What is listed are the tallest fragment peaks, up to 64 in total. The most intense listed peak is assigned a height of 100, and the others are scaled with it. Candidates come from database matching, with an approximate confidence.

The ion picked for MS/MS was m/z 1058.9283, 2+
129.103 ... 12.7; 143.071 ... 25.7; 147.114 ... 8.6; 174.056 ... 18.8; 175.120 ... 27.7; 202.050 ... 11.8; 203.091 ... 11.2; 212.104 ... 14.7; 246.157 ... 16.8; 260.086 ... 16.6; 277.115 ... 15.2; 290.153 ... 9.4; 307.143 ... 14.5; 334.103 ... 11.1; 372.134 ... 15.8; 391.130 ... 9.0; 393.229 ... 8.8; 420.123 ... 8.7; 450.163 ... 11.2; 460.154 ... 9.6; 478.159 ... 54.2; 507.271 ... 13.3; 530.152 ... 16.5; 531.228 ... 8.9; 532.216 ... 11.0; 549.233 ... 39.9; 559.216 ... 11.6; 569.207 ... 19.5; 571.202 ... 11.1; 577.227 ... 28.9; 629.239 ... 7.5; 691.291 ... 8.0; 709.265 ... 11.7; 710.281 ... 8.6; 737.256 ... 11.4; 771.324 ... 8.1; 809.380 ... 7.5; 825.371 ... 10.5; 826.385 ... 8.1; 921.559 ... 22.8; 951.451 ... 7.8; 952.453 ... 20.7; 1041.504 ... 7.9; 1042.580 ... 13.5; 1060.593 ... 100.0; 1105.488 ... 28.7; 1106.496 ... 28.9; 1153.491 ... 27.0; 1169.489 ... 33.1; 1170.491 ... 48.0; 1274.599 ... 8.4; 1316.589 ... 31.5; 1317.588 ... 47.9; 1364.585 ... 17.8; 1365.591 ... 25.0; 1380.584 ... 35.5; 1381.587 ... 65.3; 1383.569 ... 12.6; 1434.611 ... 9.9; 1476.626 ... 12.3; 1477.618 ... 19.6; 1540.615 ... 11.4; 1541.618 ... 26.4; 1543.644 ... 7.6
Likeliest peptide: SGDW(diox)VC(cam)PNPSC(cam)GNM(ox)NFAR (likely, 70%); or SGDW(diox)VC(cam)PNP(ox)SC(cam)GNMNFAR (unlikely, 10%); or SGDW(diox)VC(cam)P(ox)NPSC(cam)GNMNFAR (unlikely, 10%)
The fragments leave the site open.
Source protein: TATA-binding protein-associated factor 2N (TAF15, Q92804) | Location: 355-372
Assigned peaks for the leading candidate: 478.159 (b4), 1170.491 (y10 iso1), 1317.588 (y12-CH4SO iso1), 549.233 (a5), 1380.584 (y12), 1169.489 (y10), 1316.589 (y12-CH4SO), 577.227 (b5), 1106.496 (y10-CH4SO iso1), 1105.488 (y10-CH4SO), 175.120 (y1), 1477.618 (y13-CH4SO iso1), 246.157 (y2), 260.086 (b3), 372.134 (internal C(cam)PN), 507.271 (y4), 1476.626 (y13-CH4SO), 709.265 (a6), 559.216 (b5-H2O), 1540.615 (y13), 737.256 (b6), 450.163 (a4), 825.371 (y7), 393.229 (y3)

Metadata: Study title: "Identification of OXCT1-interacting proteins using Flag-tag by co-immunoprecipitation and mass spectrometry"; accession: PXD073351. This one is from Homo sapiens. Recorded for this sample: strain: Huh7; material: cells; extract: Flag immunoprecipitate, in-gel trypsin digest. Proteins were subjected to digestion with trypsin. Acquisition details: instrument Q Exactive HF-X, fragmentation HCD.